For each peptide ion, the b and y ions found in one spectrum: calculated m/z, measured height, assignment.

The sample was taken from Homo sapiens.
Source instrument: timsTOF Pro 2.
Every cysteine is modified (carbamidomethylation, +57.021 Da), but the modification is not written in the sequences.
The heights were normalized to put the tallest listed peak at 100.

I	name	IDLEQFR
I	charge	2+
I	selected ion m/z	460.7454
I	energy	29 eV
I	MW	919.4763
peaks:
322.187[49%] (y2)
342.202[84%] (b3)
450.246[45%] (y3)
579.289[51%] (y4)
599.304[35%] (b5)
692.373[100%] (y5)
807.400[34%] (y6)

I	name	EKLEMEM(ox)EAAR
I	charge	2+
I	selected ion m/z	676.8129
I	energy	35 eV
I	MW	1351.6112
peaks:
371.229[64%] (b3)
446.236[41%] (y4)
500.271[66%] (b4)
631.312[58%] (b5)
853.354[100%] (y7)
982.397[50%] (y8)
1095.481[79%] (y9)

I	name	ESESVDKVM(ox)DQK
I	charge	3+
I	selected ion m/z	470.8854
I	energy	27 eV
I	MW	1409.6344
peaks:
217.082[56%] (b2)
275.171[74%] (y2)
382.702[35%] (y6(2+))
390.198[44%] (y3)
440.216[91%] (y7(2+))
489.750[100%] (y8(2+))
533.266[100%] (y9(2+))
537.234[44%] (y4)
597.787[87%] (y10(2+))
636.302[66%] (y5)
641.303[85%] (y11(2+))
647.252[41%] (b6)
764.397[51%] (y6)
775.347[62%] (b7)
879.424[82%] (y7)
978.492[39%] (y8)
1021.451[31%] (b9)

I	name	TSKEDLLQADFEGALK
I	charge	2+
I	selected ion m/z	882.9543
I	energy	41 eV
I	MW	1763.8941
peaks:
388.255[42%] (y4)
561.251[64%] (b5)
664.366[61%] (y6)
779.393[34%] (y7)
850.430[100%] (y8)
978.489[36%] (y9)
986.515[74%] (b9)
1091.573[67%] (y10)

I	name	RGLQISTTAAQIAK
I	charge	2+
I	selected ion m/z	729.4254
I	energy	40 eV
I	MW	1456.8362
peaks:
331.234[58%] (y3)
459.293[39%] (y4)
530.330[72%] (y5)
568.357[88%] (b5)
655.389[94%] (b6)
857.484[84%] (b8)
890.494[100%] (y9)
928.521[90%] (b9)
999.558[81%] (b10)
1127.617[52%] (b11)
1240.701[93%] (b12)
1311.738[74%] (b13)

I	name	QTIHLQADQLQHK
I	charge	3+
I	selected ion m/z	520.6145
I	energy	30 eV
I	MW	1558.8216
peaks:
384.704[91%] (y6(2+))
412.230[62%] (y3)
593.341[82%] (b5)
609.323[29%] (y10(2+))
653.373[62%] (y5)
665.865[100%] (y11(2+))
768.400[36%] (y6)
839.437[41%] (y7)

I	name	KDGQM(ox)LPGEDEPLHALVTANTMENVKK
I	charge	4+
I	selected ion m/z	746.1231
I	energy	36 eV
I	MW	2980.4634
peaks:
288.626[13%] (b5(2+))
425.229[100%] (y7(2+))
429.209[36%] (b4)
488.319[56%] (y4)
517.769[55%] (y9(2+))
576.245[34%] (b5)
617.362[59%] (y5)
657.288[39%] (b12(2+))
689.329[44%] (b6)
748.402[30%] (y6)
778.417[53%] (y14(2+))
817.878[29%] (b15(2+))
843.403[37%] (b8)
849.450[32%] (y7)
874.420[32%] (b16(2+))
883.485[57%] (y16(2+))
923.954[52%] (b17(2+))
963.493[38%] (y8)
1005.520[7%] (y18(2+))
1009.996[37%] (b19(2+))
1034.530[34%] (y9)
1418.767[9%] (y13)

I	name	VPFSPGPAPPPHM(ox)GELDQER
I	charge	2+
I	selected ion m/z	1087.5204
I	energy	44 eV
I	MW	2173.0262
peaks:
344.197[63%] (b3)
432.220[100%] (y3)
528.282[92%] (b5)
547.247[74%] (y4)
753.393[91%] (b8)
1324.595[34%] (y11)

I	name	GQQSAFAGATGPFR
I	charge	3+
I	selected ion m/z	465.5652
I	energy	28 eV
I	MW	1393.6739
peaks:
324.677[98%] (y6(2+))
388.706[80%] (y8(2+))
476.262[100%] (y4)
577.309[41%] (y5)
619.283[70%] (b6)
705.368[39%] (y7)
776.405[41%] (y8)
818.379[62%] (b9)
1081.542[58%] (y11)

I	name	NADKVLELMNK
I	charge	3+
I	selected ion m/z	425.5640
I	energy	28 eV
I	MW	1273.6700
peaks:
261.156[42%] (y2)
301.114[41%] (b3)
392.196[48%] (y3)
429.209[38%] (b4)
505.280[48%] (y4)
528.278[28%] (b5)
545.302[100%] (y9(2+))
580.821[67%] (y10(2+))
634.323[50%] (y5)
641.362[28%] (b6)
747.407[36%] (y6)
770.404[26%] (b7)

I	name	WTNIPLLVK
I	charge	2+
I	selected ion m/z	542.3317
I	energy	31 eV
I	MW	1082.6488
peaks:
246.181[43%] (y2)
288.134[39%] (b2)
359.265[58%] (y3)
402.177[35%] (b3)
472.349[51%] (y4)
515.261[35%] (b4)
569.402[100%] (y5)
682.486[54%] (y6)
725.398[19%] (b6)
796.529[62%] (y7)
838.482[52%] (b7)
897.577[31%] (y8)
937.551[35%] (b8)

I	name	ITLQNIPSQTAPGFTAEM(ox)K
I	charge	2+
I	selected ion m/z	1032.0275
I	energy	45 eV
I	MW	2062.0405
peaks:
328.223[100%] (b3)
456.282[68%] (b4)
570.325[34%] (b5)
595.276[22%] (y5)
683.409[73%] (b6)
896.418[43%] (y8)
967.455[54%] (y9)
1096.600[39%] (b10)
1167.637[53%] (b11)
1283.594[67%] (y12)
1380.646[34%] (y13)

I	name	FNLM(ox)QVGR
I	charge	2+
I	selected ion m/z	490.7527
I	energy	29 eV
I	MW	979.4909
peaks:
262.119[29%] (b2)
331.209[7%] (y3)
375.203[100%] (b3)
459.267[27%] (y4)
606.303[47%] (y5)
719.387[23%] (y6)
833.430[6%] (y7)